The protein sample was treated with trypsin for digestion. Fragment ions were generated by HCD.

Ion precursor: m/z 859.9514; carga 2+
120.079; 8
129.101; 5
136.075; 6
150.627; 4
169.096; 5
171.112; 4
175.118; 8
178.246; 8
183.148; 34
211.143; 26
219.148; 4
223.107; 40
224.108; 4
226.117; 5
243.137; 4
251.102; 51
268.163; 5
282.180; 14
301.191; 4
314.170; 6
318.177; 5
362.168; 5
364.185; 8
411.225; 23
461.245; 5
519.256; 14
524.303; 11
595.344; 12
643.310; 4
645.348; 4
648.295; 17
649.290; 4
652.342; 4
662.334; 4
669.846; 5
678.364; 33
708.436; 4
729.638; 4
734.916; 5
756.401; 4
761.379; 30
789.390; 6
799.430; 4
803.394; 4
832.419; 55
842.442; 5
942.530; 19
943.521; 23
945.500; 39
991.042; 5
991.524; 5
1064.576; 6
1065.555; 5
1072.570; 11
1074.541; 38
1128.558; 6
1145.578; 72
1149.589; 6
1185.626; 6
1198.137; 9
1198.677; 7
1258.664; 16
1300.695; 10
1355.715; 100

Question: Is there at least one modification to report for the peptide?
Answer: None to report.

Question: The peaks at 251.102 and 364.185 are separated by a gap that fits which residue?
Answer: The difference is 113.083, which corresponds to leucine or isoleucine (L/I), residue mass 113.084.

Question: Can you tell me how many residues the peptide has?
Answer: A total of 15 residues.

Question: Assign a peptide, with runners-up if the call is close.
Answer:
* SYLPIAELAIENTER (confidence 99%)

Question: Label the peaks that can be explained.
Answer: 175.118 [y1 +R] | 519.256 [y4 +NTE] | 648.295 [y5 +E] | 761.379 [y6 +I] | 832.419 [y7 +A] | 945.500 [y8 +L] | 1074.541 [y9 +E] | 1145.578 [y10 +A] | 1258.664 [y11 +I] | 1355.715 [y12 +P] | 678.364 [y12^2] | 734.916 [y13^2 +L] | 251.102 [b2 +SY] | 364.185 [b3 +L] | 461.245 [b4 +P] | 645.348 [b6 +IA] | 1128.558 [y10-17] | 669.846 [y12-17^2] | 756.401 [b7-18] | 223.107 [a2] | 183.148 [internal-LP-28] | 211.143 [internal-LP] | 282.180 [internal-PIA] | 314.170 [internal-IAE] | 411.225 [internal-PIAE] | 595.344 [internal-PIAELA] | 136.075 [imm. Y] | 224.108 [a2 13C]

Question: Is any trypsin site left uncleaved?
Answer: There are none.

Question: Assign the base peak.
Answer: Assignment for m/z 1355.715: y12, i.e. the last 12 residues (PIAELAIENTER), charge 1+.